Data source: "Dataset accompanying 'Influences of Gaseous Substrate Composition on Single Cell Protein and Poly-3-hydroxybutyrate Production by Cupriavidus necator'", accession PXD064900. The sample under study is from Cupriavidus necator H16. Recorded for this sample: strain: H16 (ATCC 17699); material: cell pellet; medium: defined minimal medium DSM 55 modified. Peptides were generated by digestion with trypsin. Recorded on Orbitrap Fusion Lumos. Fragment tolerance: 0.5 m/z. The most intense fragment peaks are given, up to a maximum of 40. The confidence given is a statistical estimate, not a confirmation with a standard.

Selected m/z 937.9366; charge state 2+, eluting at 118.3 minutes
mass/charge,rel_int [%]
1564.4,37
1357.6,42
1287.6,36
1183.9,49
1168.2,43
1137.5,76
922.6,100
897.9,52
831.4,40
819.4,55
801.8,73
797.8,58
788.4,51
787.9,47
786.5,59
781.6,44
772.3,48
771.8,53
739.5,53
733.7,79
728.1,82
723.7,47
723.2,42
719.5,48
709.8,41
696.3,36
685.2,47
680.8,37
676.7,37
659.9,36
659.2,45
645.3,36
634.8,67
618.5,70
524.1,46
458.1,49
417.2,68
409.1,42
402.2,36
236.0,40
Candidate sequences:
#1 HFGLANPQGSGASELFGDA 0.60
#2 something else 0.40
Peak identities: y4 (409.1), b9 (922.6), b12 (1137.5)